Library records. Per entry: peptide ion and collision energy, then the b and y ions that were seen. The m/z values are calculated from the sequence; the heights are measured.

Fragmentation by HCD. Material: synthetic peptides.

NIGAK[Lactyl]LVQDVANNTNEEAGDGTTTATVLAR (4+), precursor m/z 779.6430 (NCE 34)
175.119	300	y1
228.134	457	b2
229.658	19	y4 2+
246.156	225	y2
278.658	27	b5 2+
285.156	174	b3
356.193	155	b4
359.240	462	y3
384.734	27	b7 2+
416.748	21	y8 2+
448.764	30	b8 2+
458.309	314	y4
506.277	38	b9 2+
555.811	32	b10 2+
556.309	327	b5
559.356	999	y5
617.325	165	y13 2+
630.393	852	y6
669.393	434	b6
731.441	939	y7
768.461	334	b7
803.389	52	y16 2+
832.489	873	y8
896.520	89	b8
933.536	151	y9
990.558	311	y10
1011.547	400	b9
1105.585	165	y11
1110.615	137	b10
1162.606	354	y12
1181.652	112	b11
1233.643	225	y13
1295.695	28	b12
1362.686	93	y14
1491.729	36	y15
1605.771	24	y16

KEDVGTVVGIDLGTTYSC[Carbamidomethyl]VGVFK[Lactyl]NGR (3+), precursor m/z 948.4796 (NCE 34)
175.119	138	y1
232.140	109	y2
258.145	68	b2
346.183	209	y3
347.188	41	y5 2+
373.172	69	b3
472.240	94	b4
529.262	34	b5
546.299	181	y4
630.309	56	b6
642.346	29	b13 2+
693.368	594	y5
729.378	171	b7
743.393	41	b15 2+
792.436	134	y6
828.446	177	b8
849.458	999	y7
885.468	83	b9
948.526	717	y8
998.552	152	b10
1113.579	294	b11
1226.663	74	b12
1283.684	67	b13
1384.732	43	b14
1485.780	32	b15

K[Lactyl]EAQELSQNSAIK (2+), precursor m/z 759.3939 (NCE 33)
147.113	237	y1
260.197	101	y2
330.166	761	b2
331.234	91	y3
386.198	34	b6 2+
401.203	611	b3
418.266	134	y4
529.262	141	b4
532.309	192	y5
594.281	24	b10 2+
658.304	119	b5
660.367	138	y6
747.400	682	y7
771.388	49	b6
858.420	34	b7
860.484	506	y8
986.479	36	b8
989.526	626	y9
1117.585	301	y10
1187.554	19	b10
1188.622	999	y11
1317.664	189	y12

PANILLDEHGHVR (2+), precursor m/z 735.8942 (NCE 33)
169.097	207	b2
175.119	199	y1
274.187	66	y2
283.140	941	b3
396.224	443	b4
411.246	67	y3
425.202	15	y7 2+
468.268	189	y4
481.744	31	y8 2+
509.308	143	b5
538.286	75	y9 2+
594.828	53	y10 2+
605.327	269	y5
622.392	29	b6
651.849	119	y11 2+
687.368	111	y12 2+
734.369	420	y6
737.419	36	b7
849.396	601	y7
962.480	994	y8
1003.521	27	b9
1060.542	24	b10
1075.564	999	y9
1188.648	174	y10
1197.601	34	b11
1296.670	26	b12
1302.691	171	y11
1373.728	76	y12

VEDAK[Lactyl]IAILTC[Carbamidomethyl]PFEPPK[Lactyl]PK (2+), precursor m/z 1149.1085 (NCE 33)
147.113	35	y1
229.118	45	b2
244.166	86	y2
344.145	83	b3
415.182	66	b4
444.282	45	y3
541.334	63	y4
615.298	112	b5
638.387	999	y5
728.383	56	b6
767.430	36	y6
799.420	73	b7
912.504	37	b8
1011.551	143	y8

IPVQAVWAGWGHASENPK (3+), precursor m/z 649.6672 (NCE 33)
147.113	280	y1
211.144	539	b2
244.166	738	y2
310.213	158	b3
358.208	214	y3
391.693	380	y7 2+
420.204	179	y8 2+
438.271	121	b4
509.308	121	b5
513.244	138	y9 2+
541.754	373	y10 2+
574.283	353	y5
577.273	424	y11 2+
608.377	149	b6
645.320	576	y6
670.313	700	y12 2+
719.847	291	y13 2+
755.365	563	y14 2+
782.379	378	y7
795.397	60	b15 2+
819.395	343	y15 2+
839.401	623	y8
868.929	217	y16 2+
922.515	51	b9
1025.480	265	y9
1082.501	999	y10
1153.538	869	y11
1339.618	745	y12
1438.686	191	y13
1509.723	81	y14

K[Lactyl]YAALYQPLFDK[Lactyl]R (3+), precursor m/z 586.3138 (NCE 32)
175.119	248	y1
319.169	5	y4 2+
364.187	183	b2
375.235	455	y2
375.711	28	y5 2+
391.708	44	b6 2+
424.237	202	y6 2+
435.224	173	b3
455.737	6	b7 2+
490.262	133	y3
504.263	34	b8 2+
506.261	214	b4
569.798	12	y8 2+
619.345	543	b5
637.330	406	y4
697.377	7	y11 2+
750.414	175	y5
782.408	70	b6
847.467	999	y6
910.467	59	b7
975.526	9	y7

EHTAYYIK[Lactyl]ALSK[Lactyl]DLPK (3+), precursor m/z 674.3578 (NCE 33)
147.113	182	y1
244.166	960	y2
267.109	150	b2
357.250	180	y3
368.156	96	b3
380.216	24	y6 2+
436.758	52	y7 2+
439.194	181	b4
472.277	211	y4
539.764	115	b8 2+
572.335	55	y9 2+
602.257	508	b5
672.393	328	y5
759.425	875	y6
765.320	840	b6
872.509	759	y7
878.404	619	b7
943.546	999	y8
1078.520	184	b8
1143.662	305	y9
1149.557	183	b9
1256.746	28	y10
1262.642	35	b10

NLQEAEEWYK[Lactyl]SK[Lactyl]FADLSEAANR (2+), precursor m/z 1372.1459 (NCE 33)
175.119	200	y1
228.134	194	b2
289.162	171	y2
356.193	374	b3
360.199	267	y3
431.236	537	y4
485.235	257	b4
556.273	126	b5
560.279	237	y5
647.311	528	y6
685.315	126	b6
760.395	922	y7
814.358	175	b7
875.422	514	y8
946.459	668	y9
1000.437	119	b8
1093.527	892	y10
1094.513	356	y17 2+
1163.500	98	b9
1293.643	423	y11
1363.616	95	b10
1380.675	999	y12
1580.792	666	y13
1743.855	516	y14
1929.934	215	y15